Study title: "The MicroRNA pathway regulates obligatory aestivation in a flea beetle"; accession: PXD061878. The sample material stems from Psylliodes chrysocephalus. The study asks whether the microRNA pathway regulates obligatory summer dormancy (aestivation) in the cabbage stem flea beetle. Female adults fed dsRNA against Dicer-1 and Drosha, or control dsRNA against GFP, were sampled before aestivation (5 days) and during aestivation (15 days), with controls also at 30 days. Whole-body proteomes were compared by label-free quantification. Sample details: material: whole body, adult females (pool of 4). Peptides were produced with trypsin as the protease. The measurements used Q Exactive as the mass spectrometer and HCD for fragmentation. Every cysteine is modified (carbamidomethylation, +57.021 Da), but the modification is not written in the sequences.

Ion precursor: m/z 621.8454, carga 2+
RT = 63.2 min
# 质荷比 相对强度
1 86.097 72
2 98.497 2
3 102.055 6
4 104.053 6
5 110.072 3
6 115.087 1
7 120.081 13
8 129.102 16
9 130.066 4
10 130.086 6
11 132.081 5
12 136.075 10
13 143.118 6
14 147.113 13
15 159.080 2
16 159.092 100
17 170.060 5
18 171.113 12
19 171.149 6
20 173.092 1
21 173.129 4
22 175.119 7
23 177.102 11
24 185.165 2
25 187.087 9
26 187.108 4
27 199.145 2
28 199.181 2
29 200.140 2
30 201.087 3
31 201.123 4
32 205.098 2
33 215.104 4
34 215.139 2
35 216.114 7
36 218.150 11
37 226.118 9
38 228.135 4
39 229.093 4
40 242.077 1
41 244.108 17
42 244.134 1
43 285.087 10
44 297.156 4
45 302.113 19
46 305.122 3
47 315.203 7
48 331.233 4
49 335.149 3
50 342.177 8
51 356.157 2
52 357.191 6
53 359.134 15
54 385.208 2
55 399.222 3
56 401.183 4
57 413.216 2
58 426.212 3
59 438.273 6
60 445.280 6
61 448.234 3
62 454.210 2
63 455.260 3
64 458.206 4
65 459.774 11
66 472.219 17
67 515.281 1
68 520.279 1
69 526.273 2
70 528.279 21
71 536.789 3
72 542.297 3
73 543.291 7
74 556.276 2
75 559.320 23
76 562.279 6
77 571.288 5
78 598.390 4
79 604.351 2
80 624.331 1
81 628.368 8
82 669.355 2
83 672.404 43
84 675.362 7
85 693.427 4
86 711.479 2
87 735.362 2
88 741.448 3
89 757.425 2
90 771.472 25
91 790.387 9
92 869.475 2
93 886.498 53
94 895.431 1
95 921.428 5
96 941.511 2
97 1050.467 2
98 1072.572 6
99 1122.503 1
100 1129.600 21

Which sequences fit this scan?
LGWDVINNLAK - 0.99

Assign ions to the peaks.
86.10,imm. L/I
129.10,y1-H2O
130.09,y1-NH3
143.12,a2
147.11,y1
159.09,imm. W
171.11,b2
187.11,int DV-CO
200.14,y2-H2O
201.12,y2-NH3
215.10,int DV
216.11,int GW-CO
218.15,y2
228.14,int IN
229.09,int NN
244.11,int GW
302.11,int WD
331.23,y3
342.18,int INN
357.19,b3
359.13,int GWD
401.18,int WDV
413.22,int NNLA
445.28,y4
454.21,b4-H2O
455.26,int INNL
458.21,int GWDV
472.22,b4
528.28,y9-NH3 2+
536.79,y9 2+
542.30,y5-NH3
543.29,a5
559.32,y5
571.29,b5
672.40,y6
771.47,y7
869.48,y8-NH3
886.50,y8
895.43,b8-NH3
1072.57,y9
1129.60,y10

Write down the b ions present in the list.
b2, b3, b4 and b5.